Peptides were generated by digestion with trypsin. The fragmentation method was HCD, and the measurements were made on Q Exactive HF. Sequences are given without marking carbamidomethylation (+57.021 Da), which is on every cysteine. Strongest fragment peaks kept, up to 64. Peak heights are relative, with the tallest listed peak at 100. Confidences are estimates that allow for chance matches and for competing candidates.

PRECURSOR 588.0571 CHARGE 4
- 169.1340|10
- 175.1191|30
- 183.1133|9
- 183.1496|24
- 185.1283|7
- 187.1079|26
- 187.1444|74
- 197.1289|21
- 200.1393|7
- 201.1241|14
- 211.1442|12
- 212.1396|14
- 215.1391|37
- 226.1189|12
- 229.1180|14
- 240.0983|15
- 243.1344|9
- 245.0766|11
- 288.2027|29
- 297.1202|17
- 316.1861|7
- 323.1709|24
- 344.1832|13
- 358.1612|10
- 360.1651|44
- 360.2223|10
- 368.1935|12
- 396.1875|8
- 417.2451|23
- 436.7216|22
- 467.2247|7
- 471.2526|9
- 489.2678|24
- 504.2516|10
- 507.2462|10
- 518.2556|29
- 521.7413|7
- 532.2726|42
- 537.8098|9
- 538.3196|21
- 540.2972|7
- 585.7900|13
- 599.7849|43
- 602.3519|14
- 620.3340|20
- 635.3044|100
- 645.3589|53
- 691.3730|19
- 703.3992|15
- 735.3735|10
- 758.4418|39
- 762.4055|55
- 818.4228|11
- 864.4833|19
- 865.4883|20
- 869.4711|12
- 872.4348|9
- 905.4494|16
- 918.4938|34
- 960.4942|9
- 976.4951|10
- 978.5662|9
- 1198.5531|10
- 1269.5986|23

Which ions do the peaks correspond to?
y1 175.1191; a2 200.1393; y2 288.2027; internal-PPQ 323.1709; internal-LDE 358.1612; b7++ 368.1935; y3 417.2451; b8++ 436.7216; b9++ 518.2556; y4 532.2726; b10++ 599.7849; b11++ 635.3044; y5 645.3589; b7 735.3735; y6 758.4418; y7-NH3 869.4711; b8 872.4348; b10 1198.5531; b11 1269.5986

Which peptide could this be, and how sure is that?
{"NLHALADHYYAPPQILDELR": 0.99}
Probably co-isolated: TITLEVEASDTIENVK, 3+, precursor 587.98. Ions: b2 215.1391; b3 316.1861; y3 360.2223; y4 489.2678; y5 602.3519; y6 703.3992; y7 818.4228; y9 976.4951